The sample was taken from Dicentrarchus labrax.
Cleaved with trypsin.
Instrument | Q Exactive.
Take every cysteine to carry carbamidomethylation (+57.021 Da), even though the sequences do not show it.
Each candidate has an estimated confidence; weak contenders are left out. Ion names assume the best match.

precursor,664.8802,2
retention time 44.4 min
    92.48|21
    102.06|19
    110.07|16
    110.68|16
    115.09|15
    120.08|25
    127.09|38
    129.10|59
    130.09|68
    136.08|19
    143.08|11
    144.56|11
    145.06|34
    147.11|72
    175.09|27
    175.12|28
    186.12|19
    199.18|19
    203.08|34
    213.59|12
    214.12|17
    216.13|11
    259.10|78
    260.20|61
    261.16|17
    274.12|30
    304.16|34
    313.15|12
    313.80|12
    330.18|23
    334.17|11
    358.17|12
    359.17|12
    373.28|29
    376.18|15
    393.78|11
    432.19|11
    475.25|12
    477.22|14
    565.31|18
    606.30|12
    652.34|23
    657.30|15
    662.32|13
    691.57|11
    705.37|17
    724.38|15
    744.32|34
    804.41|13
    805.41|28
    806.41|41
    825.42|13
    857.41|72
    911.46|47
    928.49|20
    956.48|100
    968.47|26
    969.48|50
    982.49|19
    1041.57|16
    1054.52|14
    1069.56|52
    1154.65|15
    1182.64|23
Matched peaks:
147.11  y1
260.20  y2
373.28  y3
657.30  b5
744.32  b6
857.41  b7
956.48  b8
1069.56  b9
1182.64  b10
129.10  y1-18
130.09  y1-17
928.49  a8
1041.57  a9
1154.65  a10
102.06  immonium E
Likeliest peptide: NREQESIVLLK (very strong, 99%)
PTMs: none
Monoisotopic mass: 1327.7460 Da
Precursor error: -0.1 ppm
Share of listed intensity explained: 39%
Protein: Intersectin-1 (itsn1, A0A8C4GZX9)
Position in protein: 458-468
Residues whose order the peaks leave open: N1-E5